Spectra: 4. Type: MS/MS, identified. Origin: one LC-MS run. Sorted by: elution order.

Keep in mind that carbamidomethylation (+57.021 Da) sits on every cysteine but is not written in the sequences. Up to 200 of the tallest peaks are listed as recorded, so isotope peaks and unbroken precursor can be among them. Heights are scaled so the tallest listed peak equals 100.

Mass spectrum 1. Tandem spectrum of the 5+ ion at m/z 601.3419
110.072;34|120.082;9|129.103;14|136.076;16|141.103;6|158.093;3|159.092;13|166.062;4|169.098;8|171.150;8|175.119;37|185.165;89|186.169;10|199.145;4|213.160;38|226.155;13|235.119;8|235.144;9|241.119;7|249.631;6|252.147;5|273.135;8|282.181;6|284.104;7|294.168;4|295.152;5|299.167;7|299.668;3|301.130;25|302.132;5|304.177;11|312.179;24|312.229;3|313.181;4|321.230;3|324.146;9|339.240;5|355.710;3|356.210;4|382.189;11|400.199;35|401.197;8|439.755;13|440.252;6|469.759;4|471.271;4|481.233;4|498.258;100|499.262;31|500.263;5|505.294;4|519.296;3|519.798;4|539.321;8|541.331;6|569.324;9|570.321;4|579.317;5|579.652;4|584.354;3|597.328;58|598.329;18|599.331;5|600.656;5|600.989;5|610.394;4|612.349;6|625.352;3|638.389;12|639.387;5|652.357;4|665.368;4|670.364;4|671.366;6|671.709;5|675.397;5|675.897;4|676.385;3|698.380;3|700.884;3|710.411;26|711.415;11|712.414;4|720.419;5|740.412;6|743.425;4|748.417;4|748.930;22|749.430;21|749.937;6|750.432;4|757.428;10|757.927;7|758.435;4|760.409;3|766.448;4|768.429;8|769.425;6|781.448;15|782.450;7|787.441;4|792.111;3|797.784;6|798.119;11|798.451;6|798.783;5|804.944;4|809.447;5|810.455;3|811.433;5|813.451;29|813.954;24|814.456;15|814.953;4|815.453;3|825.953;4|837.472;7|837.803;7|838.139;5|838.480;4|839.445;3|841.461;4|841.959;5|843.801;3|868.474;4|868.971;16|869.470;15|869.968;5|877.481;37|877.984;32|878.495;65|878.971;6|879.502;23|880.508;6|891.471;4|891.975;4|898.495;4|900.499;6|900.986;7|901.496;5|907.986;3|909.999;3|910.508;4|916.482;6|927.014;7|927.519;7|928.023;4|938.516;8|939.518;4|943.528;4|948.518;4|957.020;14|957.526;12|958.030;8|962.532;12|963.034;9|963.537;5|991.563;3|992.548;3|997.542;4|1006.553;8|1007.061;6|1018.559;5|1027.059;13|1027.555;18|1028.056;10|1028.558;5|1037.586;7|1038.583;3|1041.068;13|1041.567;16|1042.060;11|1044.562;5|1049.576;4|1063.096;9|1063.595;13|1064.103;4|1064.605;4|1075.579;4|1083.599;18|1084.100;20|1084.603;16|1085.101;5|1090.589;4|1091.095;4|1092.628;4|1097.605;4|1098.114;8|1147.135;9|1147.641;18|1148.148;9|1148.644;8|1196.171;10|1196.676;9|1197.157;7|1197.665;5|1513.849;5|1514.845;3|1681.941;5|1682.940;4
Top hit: IVVYHPKIEAVQEFTRTLPALVWHR
Conf.: 99%
Ion assignments: 498.258: y3; 185.165: a2; 878.495: y7; 597.328: y4; 213.160: b2; 877.481: y14²⁺; 175.119: y1; 400.199: internal-VYH; 110.072: H immonium; 877.984: y14²⁺ isotope; 499.262: y3 isotope; 813.451: y13²⁺; 710.411: y5; 301.130: internal-YH; 813.954: y13²⁺ isotope; 312.179: y2; 879.502: y7 isotope; 748.930: y12²⁺; 749.430: y12²⁺ isotope; 1084.100: y18²⁺ isotope; 598.329: y4 isotope; 1147.641: y19²⁺; 1027.555: y17²⁺ isotope; 1083.599: y18²⁺; 868.971: b15-H2O²⁺; 1084.603: y18²⁺ 2nd isotope; 136.076: Y immonium; 869.470: b15-H2O²⁺ isotope; 781.448: y6; 814.456: y13²⁺ 2nd isotope; 439.755: y7²⁺; 1027.059: y17²⁺; 1063.595: b18²⁺ isotope; 226.155: internal-PK; 159.092: W immonium; 962.532: y16²⁺; 638.389: internal-PKIEAV; 798.119: y20³⁺ isotope; 711.415: y5 isotope; 186.169: a2 isotope; 1028.056: y17²⁺ 2nd isotope; 1196.171: y20²⁺; 1147.135: b20²⁺; 963.034: y16²⁺ isotope; 1196.676: y20²⁺ isotope; 324.146: internal-WH; 1148.148: y19²⁺ isotope; 120.082: F immonium; 1063.096: b18²⁺; 1148.644: y19²⁺ 2nd isotope; 1006.553: b17²⁺; 273.135: internal-YH-CO; 171.150: internal-VV-CO; 169.098: internal-PA; 539.321: internal-PKIEA; 235.119: internal-HP; 927.014: y15²⁺; 299.167: y4²⁺; 782.450: y6 isotope; 241.119: y3-NH3²⁺; 927.519: y15²⁺ isotope; 797.784: y20³⁺; 798.451: y20³⁺ 2nd isotope; 671.366: b17³⁺; 282.181: internal-LPA; 612.349: b5; 740.412: y12-NH3²⁺; 141.103: internal-PA-CO; 749.937: y12²⁺ 2nd isotope; 1007.061: b17²⁺ isotope; 880.508: y7 2nd isotope; 249.631: y3²⁺; 339.240: internal-PKI; 500.263: y3 2nd isotope; 675.397: y11²⁺; 963.537: y16²⁺ 2nd isotope; 798.783: y20³⁺ 3rd isotope; 295.152: y2-NH3; 1085.101: y18²⁺ 3rd isotope; 639.387: internal-PKIEAV isotope; 599.331: y4 2nd isotope; 869.968: b15-H2O²⁺ 2nd isotope; 1028.558: y17²⁺ 3rd isotope; 302.132: internal-YH isotope; 579.317: y4-H2O; 481.233: y3-NH3; 712.414: y5 2nd isotope; 928.023: y15²⁺ 2nd isotope; 294.168: y2-H2O; 675.897: y11²⁺ isotope; 313.181: y2 isotope; 814.953: y13²⁺ 3rd isotope; 1092.628: y9; 1064.605: b18²⁺ 3rd isotope; 804.944: y13-NH3²⁺; 868.474: y14-H2O²⁺; 1064.103: b18²⁺ 2nd isotope; 943.528: b24³⁺; 199.145: internal-VV; 750.432: y12²⁺ 3rd isotope; 997.542: b17-H2O²⁺; 158.093: y1-NH3; 584.354: a5; 355.710: y5²⁺; 312.229: b3; 299.668: y4²⁺ isotope

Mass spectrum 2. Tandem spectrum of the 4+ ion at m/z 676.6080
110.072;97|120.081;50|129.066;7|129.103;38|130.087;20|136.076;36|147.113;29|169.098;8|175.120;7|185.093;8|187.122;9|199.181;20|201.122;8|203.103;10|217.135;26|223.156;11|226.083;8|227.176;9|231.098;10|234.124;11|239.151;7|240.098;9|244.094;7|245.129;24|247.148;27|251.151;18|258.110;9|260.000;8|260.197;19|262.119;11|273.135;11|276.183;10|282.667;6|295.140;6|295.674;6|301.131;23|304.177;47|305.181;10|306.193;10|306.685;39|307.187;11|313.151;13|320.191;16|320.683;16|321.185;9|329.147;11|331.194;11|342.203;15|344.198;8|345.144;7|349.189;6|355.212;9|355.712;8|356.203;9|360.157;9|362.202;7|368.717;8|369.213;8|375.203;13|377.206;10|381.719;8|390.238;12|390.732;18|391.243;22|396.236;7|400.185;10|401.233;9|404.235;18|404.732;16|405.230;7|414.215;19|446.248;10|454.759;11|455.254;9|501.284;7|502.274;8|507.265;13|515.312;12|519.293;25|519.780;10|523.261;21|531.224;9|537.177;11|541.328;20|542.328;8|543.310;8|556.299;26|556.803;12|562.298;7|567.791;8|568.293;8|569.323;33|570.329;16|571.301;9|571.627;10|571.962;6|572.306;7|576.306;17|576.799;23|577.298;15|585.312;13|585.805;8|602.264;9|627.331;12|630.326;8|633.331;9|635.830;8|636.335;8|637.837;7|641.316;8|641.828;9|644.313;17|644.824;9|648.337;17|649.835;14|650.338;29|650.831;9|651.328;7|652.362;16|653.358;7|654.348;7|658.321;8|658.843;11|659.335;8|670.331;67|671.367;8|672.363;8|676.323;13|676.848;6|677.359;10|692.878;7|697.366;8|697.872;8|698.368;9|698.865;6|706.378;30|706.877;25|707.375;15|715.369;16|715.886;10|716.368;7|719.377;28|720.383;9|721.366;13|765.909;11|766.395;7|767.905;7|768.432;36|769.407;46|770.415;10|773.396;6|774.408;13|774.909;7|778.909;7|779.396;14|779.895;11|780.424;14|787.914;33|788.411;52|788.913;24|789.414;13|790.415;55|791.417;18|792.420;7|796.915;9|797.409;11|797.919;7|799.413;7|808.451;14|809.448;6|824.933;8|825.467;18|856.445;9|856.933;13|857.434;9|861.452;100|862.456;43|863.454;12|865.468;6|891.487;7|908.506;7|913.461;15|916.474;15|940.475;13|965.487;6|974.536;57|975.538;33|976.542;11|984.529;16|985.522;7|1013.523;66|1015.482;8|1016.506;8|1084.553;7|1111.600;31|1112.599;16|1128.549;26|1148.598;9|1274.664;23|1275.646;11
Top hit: QKRFPPATENFLYHLAAAEQMLK
Conf.: 99%
Ion assignments: 861.452: y8; 110.072: H immonium; 974.536: y9; 790.415: y7; 788.411: b13-NH3²⁺; 120.081: F immonium; 304.177: internal-RF; 862.456: y8 isotope; 129.103: y1-H2O; 136.076: Y immonium; 787.914: b13-H2O²⁺; 975.538: y9 isotope; 1111.600: y10; 706.378: b12-H2O²⁺; 650.338: b11-NH3²⁺; 147.113: y1; 719.377: y6; 556.299: y10²⁺; 217.135: internal-FP-CO; 706.877: b12-H2O²⁺ isotope; 519.293: y4; 245.129: internal-FP; 788.913: b13-NH3²⁺ isotope; 301.131: internal-YH; 1274.664: y11; 576.799: b10-NH3²⁺; 391.243: y3; 130.087: y1-NH3; 260.197: y2; 414.215: internal-LYH; 404.235: b7-H2O²⁺; 791.417: y7 isotope; 251.151: internal-HL; 825.467: b7; 648.337: y5; 576.306: b10-H2O²⁺; 320.683: b5-NH3²⁺; 404.732: b7-NH3²⁺; 320.191: b5-H2O²⁺; 984.529: b17-NH3²⁺; 1112.599: y10 isotope; 715.369: b12²⁺; 577.298: b10-NH3²⁺ isotope; 707.375: b12-H2O²⁺ 2nd isotope; 913.461: b15-NH3²⁺; 649.835: b11-H2O²⁺; 808.451: b7-NH3; 856.933: b14-NH3²⁺; 375.203: internal-NFL; 585.312: b10²⁺; 789.414: b13-NH3²⁺ 2nd isotope; 863.454: y8 2nd isotope; 556.803: y10²⁺ isotope; 234.124: internal-NF-CO; 976.542: y9 2nd isotope; 223.156: internal-HL-CO; 454.759: b8-H2O²⁺; 262.119: internal-NF; 273.135: internal-YH-CO; 658.843: b11²⁺; 329.147: internal-AEQ; 231.098: internal-TE; 276.183: internal-RF-CO; 519.780: b9-NH3²⁺; 305.181: internal-RF isotope; 203.103: internal-TE-CO; 400.185: internal-AAEQ; 720.383: y6 isotope; 321.185: b5-NH3²⁺ isotope; 796.915: b13²⁺; 240.098: internal-EQ-H2O; 856.445: b14-H2O²⁺; 455.254: b8-NH3²⁺; 1148.598: b20-NH3²⁺; 401.233: internal-RFP; 857.434: b14-NH3²⁺ isotope; 258.110: internal-EQ; 502.274: y4-NH3; 824.933: y14²⁺; 369.213: b6-NH3²⁺; 543.310: b4-NH3; 630.326: y5-H2O; 672.363: precursor-NH3⁴⁺; 169.098: internal-PA; 226.083: internal-EN-H2O; 368.717: b6-H2O²⁺; 501.284: y4-H2O; 345.144: internal-TEN; 792.420: y7 2nd isotope; 396.236: b3-NH3; 405.230: b7-NH3²⁺ isotope; 244.094: internal-EN; 239.151: b2-H2O; 637.837: y11²⁺; 767.905: y13²⁺; 1084.553: b19-NH3²⁺; 908.506: b8-H2O; 809.448: b7-NH3 isotope; 773.396: y7-NH3

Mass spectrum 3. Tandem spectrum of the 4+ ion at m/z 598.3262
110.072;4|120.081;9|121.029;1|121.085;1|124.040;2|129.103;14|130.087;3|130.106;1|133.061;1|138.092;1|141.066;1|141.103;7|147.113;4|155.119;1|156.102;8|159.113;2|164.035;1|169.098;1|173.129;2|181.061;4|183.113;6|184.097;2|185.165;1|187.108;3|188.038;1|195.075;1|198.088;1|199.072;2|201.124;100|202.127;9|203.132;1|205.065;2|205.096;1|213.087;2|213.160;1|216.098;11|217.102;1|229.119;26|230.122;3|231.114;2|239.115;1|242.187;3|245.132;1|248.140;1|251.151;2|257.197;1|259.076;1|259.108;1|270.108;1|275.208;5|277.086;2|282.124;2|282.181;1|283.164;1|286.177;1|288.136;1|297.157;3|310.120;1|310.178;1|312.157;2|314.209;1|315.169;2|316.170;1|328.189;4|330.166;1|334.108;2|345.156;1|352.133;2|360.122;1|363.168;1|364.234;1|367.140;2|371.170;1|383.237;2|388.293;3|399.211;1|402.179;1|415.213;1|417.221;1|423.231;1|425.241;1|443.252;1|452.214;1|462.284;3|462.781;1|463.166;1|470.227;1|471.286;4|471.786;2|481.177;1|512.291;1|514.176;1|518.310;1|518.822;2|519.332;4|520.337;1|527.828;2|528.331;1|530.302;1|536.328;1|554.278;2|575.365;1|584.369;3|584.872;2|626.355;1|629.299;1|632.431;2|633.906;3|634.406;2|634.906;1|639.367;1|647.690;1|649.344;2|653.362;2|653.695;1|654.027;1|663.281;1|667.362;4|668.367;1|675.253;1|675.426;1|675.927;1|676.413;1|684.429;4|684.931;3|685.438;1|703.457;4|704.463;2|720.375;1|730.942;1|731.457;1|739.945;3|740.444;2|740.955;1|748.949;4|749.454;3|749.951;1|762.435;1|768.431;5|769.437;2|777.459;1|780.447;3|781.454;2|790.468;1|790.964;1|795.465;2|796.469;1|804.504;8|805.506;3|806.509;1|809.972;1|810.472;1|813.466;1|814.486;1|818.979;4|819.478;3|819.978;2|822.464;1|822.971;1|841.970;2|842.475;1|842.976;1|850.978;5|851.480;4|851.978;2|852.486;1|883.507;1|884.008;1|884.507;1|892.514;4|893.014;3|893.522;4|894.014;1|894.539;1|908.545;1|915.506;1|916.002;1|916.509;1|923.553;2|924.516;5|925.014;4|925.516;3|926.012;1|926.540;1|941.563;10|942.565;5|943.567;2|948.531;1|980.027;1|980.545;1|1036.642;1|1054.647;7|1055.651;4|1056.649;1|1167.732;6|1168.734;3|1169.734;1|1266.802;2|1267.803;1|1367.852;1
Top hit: DIVSQFGM(ox)ETVILHTALMLKK
Conf.: 99%
Ion assignments: 201.124: a2; 229.119: b2; 129.103: y1-H2O; 216.098: internal-SQ; 941.563: y8; 202.127: a2 isotope; 120.081: F immonium; 804.504: y7; 1054.647: y9; 1167.732: y10; 924.516: y16²⁺; 942.565: y8 isotope; 850.978: y15²⁺; 275.208: y2; 147.113: y1; 925.014: y16²⁺ isotope; 328.189: b3; 851.480: y15²⁺ isotope; 1055.651: y9 isotope; 519.332: y4; 703.457: y6; 892.514: y16-CH4SO²⁺; 748.949: y13²⁺; 818.979: y15-CH4SO²⁺; 110.072: H immonium; 471.286: y8²⁺; 893.522: y16-CH4SO²⁺ 2nd isotope; 684.429: y12²⁺; 805.506: y7 isotope; 242.187: internal-LK; 297.157: internal-VSQ-H2O; 130.087: y1-NH3; 584.369: y10²⁺; 633.906: y11²⁺; 1168.734: y10 isotope; 819.478: y15-CH4SO²⁺ isotope; 893.014: y16-CH4SO²⁺ isotope; 230.122: b2 isotope; 388.293: y3; 749.454: y13²⁺ isotope; 187.108: internal-VS; 925.516: y16²⁺ 2nd isotope; 739.945: y13-H2O²⁺; 462.284: y8-H2O²⁺; 684.931: y12²⁺ isotope; 277.086: internal-M(ox)E; 851.978: y15²⁺ 2nd isotope; 740.444: y13-H2O²⁺ isotope; 205.065: internal-GM(ox); 923.553: y8-H2O; 159.113: internal-VS-CO; 634.406: y11²⁺ isotope; 527.828: y9²⁺; 334.108: internal-GM(ox)E; 251.151: internal-LH; 819.978: y15-CH4SO²⁺ 2nd isotope; 584.872: y10²⁺ isotope; 312.157: internal-ETV-H2O; 1266.802: y11; 841.970: y15-H2O²⁺; 315.169: internal-VSQ; 471.786: y8²⁺ isotope; 518.822: y9-H2O²⁺; 943.567: y8 2nd isotope; 704.463: y6 isotope; 352.133: internal-FGM(ox); 462.781: y8-H2O²⁺ isotope; 185.165: internal-IV-CO; 916.002: y16-NH3²⁺; 257.197: y2-H2O; 481.177: internal-FGM(ox)E; 363.168: internal-SQF; 1056.649: y9 2nd isotope; 314.209: internal-TVI; 198.088: internal-SQ-H2O; 749.951: y13²⁺ 2nd isotope; 926.012: y16²⁺ 3rd isotope; 842.475: y15-H2O²⁺ isotope; 417.221: internal-TALM; 685.438: y12²⁺ 2nd isotope; 822.464: y14²⁺; 528.331: y9²⁺ isotope; 316.170: internal-ALM; 675.426: y12-H2O²⁺; 980.027: y17-NH3²⁺; 575.365: y10-H2O²⁺; 915.506: y16-H2O²⁺; 1036.642: y9-H2O; 1267.803: y11 isotope; 813.466: y14-H2O²⁺; 259.076: internal-M(ox)E-H2O; 330.166: internal-ETV; 806.509: y7 2nd isotope; 217.102: internal-SQ isotope; 822.971: y14²⁺ isotope; 916.509: y16-NH3²⁺ isotope; 169.098: internal-VS-H2O; 310.178: b3-H2O; 239.115: internal-HT; 852.486: y15²⁺ 3rd isotope; 213.160: internal-IV; 1169.734: y10 2nd isotope; 790.468: y14-CH4SO²⁺; 1367.852: y12; 205.096: internal-FG; 842.976: y15-H2O²⁺ 2nd isotope; 130.106: y1-H2O isotope; 364.234: internal-ILH; 286.177: internal-TAL; 675.927: y12-H2O²⁺ isotope; 520.337: y4 isotope; 345.156: internal-SQF-H2O; 790.964: y14-CH4SO²⁺ isotope; 245.132: internal-LM; 443.252: internal-ETVI; 203.132: a2 2nd isotope; 121.085: F immonium isotope; 634.906: y11²⁺ 2nd isotope

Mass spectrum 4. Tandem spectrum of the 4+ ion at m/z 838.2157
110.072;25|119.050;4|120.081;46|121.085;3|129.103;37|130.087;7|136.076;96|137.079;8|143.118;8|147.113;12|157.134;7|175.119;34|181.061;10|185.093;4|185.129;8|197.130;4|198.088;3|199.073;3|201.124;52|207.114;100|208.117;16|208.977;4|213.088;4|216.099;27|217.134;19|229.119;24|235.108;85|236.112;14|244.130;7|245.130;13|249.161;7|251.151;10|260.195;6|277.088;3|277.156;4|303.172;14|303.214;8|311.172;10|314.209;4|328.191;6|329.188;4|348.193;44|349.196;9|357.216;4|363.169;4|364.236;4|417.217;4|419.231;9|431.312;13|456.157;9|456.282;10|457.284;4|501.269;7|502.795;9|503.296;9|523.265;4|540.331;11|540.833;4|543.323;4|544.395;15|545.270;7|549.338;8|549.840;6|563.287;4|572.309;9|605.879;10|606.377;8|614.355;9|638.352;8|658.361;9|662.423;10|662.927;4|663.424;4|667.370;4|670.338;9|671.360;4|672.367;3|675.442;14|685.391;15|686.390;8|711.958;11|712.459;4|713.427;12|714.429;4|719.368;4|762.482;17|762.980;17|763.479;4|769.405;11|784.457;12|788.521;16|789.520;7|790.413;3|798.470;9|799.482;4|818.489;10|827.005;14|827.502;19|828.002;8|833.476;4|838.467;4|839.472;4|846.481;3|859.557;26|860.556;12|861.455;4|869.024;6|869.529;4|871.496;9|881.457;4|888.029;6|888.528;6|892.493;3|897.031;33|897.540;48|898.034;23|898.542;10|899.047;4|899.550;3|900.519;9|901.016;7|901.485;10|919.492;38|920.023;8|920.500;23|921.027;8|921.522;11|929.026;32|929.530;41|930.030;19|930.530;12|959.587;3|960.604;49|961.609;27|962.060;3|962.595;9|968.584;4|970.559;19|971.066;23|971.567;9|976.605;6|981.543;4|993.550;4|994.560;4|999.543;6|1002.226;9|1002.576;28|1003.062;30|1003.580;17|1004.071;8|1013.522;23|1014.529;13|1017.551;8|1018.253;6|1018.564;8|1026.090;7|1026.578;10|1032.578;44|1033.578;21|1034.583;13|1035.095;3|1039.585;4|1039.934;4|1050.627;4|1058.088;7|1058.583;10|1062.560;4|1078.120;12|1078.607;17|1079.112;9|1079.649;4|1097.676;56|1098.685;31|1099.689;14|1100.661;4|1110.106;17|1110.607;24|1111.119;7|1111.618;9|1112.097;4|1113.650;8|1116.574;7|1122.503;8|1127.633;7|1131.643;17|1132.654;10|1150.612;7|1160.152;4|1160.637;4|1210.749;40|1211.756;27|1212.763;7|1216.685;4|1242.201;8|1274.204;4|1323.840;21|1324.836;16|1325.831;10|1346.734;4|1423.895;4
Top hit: AYLAGSIKDIVSQFGM(ox)ETVILHTALMLKKR
Conf.: 99%
Ion assignments: 207.114: a2; 136.076: Y immonium; 235.108: b2; 1097.676: y9; 201.124: internal-SI; 960.604: y8; 897.540: y16-CH4SO²⁺ isotope; 120.081: F immonium; 1032.578: b10; 348.193: b3; 929.530: y16²⁺ isotope; 1210.749: y10; 919.492: b9; 175.119: y1; 897.031: y16-CH4SO²⁺; 929.026: y16²⁺; 1098.685: y9 isotope; 1002.576: y17²⁺; 961.609: y8 isotope; 1211.756: y10 isotope; 216.099: internal-SQ; 859.557: y7; 110.072: H immonium; 229.119: internal-DI; 1110.607: y19²⁺ isotope; 971.066: y17-CH4SO²⁺ isotope; 920.500: b9 isotope; 1323.840: y11; 1033.578: b10 isotope; 970.559: y17-CH4SO²⁺; 930.030: y16²⁺ 2nd isotope; 827.502: y14²⁺ isotope; 1110.106: y19²⁺; 1131.643: b11; 762.980: y13²⁺ isotope; 762.482: y13²⁺; 1324.836: y11 isotope; 208.117: a2 isotope; 788.521: y6; 544.395: y4; 827.005: y14²⁺; 675.442: y5; 236.112: b2 isotope; 1099.689: y9 2nd isotope; 431.312: y3; 1034.583: b10 2nd isotope; 930.530: y16²⁺ 3rd isotope; 860.556: y7 isotope; 540.331: y9-H2O²⁺; 711.958: y12²⁺; 818.489: y14-NH3²⁺; 605.879: y10²⁺; 662.423: y11²⁺; 456.282: internal-KDIV; 1325.831: y11 2nd isotope; 1132.654: b11 isotope; 251.151: internal-LH; 1058.583: y18-NH3²⁺ isotope; 901.485: b9-H2O; 971.567: y17-CH4SO²⁺ 2nd isotope; 349.196: b3 isotope; 900.519: y15²⁺; 658.361: b7-H2O; 419.231: b4; 303.214: y2; 549.338: y9²⁺; 920.023: y16-H2O²⁺; 185.129: internal-LA; 828.002: y14²⁺ 2nd isotope; 137.079: Y immonium isotope; 606.377: y10²⁺ isotope; 1113.650: b11-H2O; 1212.763: y10 2nd isotope; 157.134: internal-LA-CO; 249.161: internal-YL-CO; 244.130: internal-KD; 901.016: y15²⁺ isotope; 789.520: y6 isotope; 1058.088: y18-NH3²⁺; 545.270: b6-H2O; 549.840: y9²⁺ isotope; 540.833: y9-H2O²⁺ isotope; 363.169: internal-SQF; 457.284: internal-KDIV isotope; 1079.649: y9-H2O; 314.209: internal-TVI; 417.217: internal-TALM; 1346.734: b13; 662.927: y11²⁺ isotope; 763.479: y13²⁺ 2nd isotope; 663.424: y11²⁺ 2nd isotope; 712.459: y12²⁺ isotope; 563.287: b6; 357.216: internal-IKD; 364.236: internal-ILH; 277.156: internal-YL; 993.550: y17-H2O²⁺; 277.088: internal-M(ox)E; 198.088: internal-SQ-H2O; 121.085: F immonium isotope

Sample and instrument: Derived from Homo sapiens. enzyme=trypsin. Fragmentation used: HCD.